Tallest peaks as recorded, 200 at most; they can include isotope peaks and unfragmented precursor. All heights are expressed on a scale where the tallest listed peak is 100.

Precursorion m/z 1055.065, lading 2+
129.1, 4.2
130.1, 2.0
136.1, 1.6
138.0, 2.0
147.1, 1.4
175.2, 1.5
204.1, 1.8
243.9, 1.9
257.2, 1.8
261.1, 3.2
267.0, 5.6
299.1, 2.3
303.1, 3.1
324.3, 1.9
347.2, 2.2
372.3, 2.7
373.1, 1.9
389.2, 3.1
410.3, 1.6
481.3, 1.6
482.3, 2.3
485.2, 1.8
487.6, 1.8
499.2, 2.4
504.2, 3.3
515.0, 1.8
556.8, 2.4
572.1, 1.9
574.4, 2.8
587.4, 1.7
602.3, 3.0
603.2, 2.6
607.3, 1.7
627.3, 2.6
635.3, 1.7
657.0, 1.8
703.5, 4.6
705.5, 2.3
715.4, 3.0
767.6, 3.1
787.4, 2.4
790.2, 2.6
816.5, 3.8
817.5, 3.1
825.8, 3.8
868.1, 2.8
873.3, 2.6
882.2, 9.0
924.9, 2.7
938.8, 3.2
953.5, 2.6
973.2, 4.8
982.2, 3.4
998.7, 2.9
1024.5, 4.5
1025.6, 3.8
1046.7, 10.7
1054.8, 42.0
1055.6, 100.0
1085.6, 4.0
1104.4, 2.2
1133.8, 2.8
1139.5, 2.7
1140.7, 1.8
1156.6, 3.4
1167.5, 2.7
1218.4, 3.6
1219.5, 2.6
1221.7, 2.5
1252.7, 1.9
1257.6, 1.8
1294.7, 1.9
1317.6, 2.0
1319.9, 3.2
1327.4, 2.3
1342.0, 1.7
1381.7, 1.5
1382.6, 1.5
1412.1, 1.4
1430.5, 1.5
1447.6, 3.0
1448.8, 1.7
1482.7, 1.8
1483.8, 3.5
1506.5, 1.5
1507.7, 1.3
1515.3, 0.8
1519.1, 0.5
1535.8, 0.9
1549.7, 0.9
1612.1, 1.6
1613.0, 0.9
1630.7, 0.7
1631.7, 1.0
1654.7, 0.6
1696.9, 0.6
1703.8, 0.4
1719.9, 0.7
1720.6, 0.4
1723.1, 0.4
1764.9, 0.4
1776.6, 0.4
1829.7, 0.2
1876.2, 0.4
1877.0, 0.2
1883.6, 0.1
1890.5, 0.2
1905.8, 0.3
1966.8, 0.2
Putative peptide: LGQAEKTELDAHLENLLSK
Confidence: high, 99%
Also possible: none
Modified residues: none | Bonds covered: 14 of 18 | Order not fixed by the main ion series: G2-Q3, A4-E5, L9-D10, N15-L16
Peak annotations:
m/z 129.1: y1-H2O
m/z 147.1: y1
m/z 299.1: b3
m/z 347.2: y3
m/z 481.3: b5-H2O
m/z 482.3: b5-NH3
m/z 499.2: b5
m/z 574.4: y5
m/z 627.3: b6
m/z 703.5: y6
m/z 816.5: y7
m/z 882.2: b16++
m/z 938.8: b17++
m/z 982.2: b18++
m/z 998.7: y18++
m/z 1024.5: y9
m/z 1085.6: b10
m/z 1156.6: b11
m/z 1252.7: y11
m/z 1381.7: y12
m/z 1382.6: y12 13C
m/z 1482.7: y13
m/z 1535.8: b14
m/z 1631.7: b15-H2O
m/z 1876.2: b17
m/z 1877.0: b17 13C

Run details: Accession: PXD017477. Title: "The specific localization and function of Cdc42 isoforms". The specimen is from Homo sapiens. The study asks whether the two splice isoforms of CDC42, the ubiquitous (CDC42u) and the brain isoform (CDC42b), bind different partners. GFP-tagged constitutively active forms of each isoform, and a GFP-only control, were expressed in HEK cells and pulled down with GFP-Trap beads. Co-precipitated proteins were identified by LC-MS/MS with 4 replicates per condition. Sample conditions: strain: HEK; material: cell lysate; extract: GFP-Trap immunoprecipitation, on-bead trypsin/LysC digest; time: 2 days after transfection. Cleavage enzyme: trypsin. Fragment spectra were generated by HCD and measured on Orbitrap Fusion. MS2 resolution: low (0.5 m/z tolerance).